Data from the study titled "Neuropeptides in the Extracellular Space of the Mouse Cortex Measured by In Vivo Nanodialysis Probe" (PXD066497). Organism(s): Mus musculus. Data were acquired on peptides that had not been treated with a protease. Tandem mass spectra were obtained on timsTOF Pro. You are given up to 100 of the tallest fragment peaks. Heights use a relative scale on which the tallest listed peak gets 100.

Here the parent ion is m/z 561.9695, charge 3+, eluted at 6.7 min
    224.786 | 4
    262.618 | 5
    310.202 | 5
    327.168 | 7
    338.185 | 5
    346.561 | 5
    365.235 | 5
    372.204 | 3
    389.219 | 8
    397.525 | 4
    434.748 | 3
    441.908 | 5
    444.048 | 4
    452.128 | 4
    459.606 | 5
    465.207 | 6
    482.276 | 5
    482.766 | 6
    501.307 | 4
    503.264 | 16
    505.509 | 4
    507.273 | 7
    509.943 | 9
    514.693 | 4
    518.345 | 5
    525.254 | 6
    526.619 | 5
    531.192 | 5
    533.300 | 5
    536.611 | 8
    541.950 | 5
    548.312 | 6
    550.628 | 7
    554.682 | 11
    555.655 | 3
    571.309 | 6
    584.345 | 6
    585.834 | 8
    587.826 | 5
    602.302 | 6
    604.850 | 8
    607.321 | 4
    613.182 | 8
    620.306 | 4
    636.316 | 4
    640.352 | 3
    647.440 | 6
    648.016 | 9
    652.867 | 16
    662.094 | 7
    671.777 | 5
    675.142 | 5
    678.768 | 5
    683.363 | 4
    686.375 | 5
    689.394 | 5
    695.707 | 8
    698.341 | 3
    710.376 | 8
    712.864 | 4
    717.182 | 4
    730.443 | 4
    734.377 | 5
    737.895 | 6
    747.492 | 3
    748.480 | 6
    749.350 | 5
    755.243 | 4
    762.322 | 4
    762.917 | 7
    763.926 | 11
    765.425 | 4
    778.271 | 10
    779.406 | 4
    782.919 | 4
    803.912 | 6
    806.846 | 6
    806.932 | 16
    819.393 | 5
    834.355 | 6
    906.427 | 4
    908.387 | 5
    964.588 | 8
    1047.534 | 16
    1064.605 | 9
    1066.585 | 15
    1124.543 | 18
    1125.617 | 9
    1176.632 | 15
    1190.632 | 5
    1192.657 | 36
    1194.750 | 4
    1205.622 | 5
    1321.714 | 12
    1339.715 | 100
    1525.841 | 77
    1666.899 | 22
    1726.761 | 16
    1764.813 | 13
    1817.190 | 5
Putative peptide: ASSVFQTTDTKSKRK, probability 99%
Theoretical neutral mass: 1682.8951 Da; Intensity explained: 34%; Bond coverage: 8 of 14; From protein: Short coiled-coil protein (Scoc, Q78YZ6); Position in protein: 111-125; Observed mass: 1682.887 Da; Order not shown by the fragments: S3-V4, T8-D9, T10-K11, S12-K15
Identified fragments: b4-H2O+ = 327.168 | y6-H2O++ = 365.235 | y8++ = 482.276 | y4-NH3+ = 501.307 | y4+ = 518.345 | y10-H2O++ = 587.826 | b6-H2O+ = 602.302 | b6+ = 620.306 | y6-NH3+ = 730.443 | y6+ = 747.492 | y14++ = 806.932 | y9+ = 1064.605 | y10+ = 1192.657 | y11-H2O+ = 1321.714 | y11+ = 1339.715 | y13+ = 1525.841